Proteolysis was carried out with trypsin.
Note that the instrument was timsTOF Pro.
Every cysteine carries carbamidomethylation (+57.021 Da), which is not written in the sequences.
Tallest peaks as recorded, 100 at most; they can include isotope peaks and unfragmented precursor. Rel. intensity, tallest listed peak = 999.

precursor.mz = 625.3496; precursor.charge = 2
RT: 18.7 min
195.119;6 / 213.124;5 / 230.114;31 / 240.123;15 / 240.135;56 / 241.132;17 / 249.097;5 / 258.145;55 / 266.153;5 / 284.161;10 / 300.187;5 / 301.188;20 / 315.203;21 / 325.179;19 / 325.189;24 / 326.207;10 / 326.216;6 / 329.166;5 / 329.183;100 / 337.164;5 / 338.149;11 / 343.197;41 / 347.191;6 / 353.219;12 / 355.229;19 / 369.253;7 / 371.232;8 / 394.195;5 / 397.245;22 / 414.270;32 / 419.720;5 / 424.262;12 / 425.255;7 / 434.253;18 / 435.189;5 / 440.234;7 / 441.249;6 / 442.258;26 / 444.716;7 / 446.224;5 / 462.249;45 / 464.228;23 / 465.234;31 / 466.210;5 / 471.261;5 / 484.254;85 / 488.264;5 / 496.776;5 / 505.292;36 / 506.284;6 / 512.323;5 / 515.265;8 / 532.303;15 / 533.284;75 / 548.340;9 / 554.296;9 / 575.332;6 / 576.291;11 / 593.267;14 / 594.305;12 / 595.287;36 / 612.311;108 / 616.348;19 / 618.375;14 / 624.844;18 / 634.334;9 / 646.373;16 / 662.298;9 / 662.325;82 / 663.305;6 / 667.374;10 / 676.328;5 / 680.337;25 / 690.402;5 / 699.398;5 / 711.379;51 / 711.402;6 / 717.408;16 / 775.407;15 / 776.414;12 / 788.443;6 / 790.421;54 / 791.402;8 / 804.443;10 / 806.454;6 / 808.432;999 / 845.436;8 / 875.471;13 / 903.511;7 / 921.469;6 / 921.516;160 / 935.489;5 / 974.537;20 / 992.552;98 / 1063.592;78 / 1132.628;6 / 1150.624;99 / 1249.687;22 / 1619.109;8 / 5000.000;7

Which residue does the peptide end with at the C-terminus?
Lysine, i.e. K.

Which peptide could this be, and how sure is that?
VSAALPVQHAEK
Confidence: near certain, 99%

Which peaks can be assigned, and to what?
230.114 (SAA internal); 240.135 (b3-H2O); 258.145 (b3); 301.188 (a4); 325.189 (PVQ internal); 329.183 (b4); 337.164 (QHA internal); 338.149 (HAE internal); 343.197 (SAAL internal); 347.191 (y3); 353.219 (AALP internal); 462.249 (PVQH internal); 484.254 (y4); 488.264 (y9-NH3(2+)); 496.776 (y9(2+)); 532.303 (y10(2+)); 533.284 (PVQHA internal); 594.305 (y5-H2O); 595.287 (y5-NH3); 612.311 (y5); 616.348 (p-H2O(2+)); 662.325 (PVQHAE internal); 711.379 (y6); 790.421 (y7-H2O); 791.402 (y7-NH3); 808.432 (y7); 903.511 (b9); 921.516 (y8); 974.537 (b10); 992.552 (y9); 1063.592 (y10); 1150.624 (y11); 1249.687 (p)

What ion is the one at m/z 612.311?
m/z 612.311 is due to y5, that is, the last 5 residues (QHAEK), charge 1+.

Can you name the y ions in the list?
y3, y4, y5, y6, y7, y8, y9, y10 and y11.

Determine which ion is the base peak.
The ion y7 gives the peak at m/z 808.432; it corresponds to the last 7 residues (PVQHAEK), charge 1+.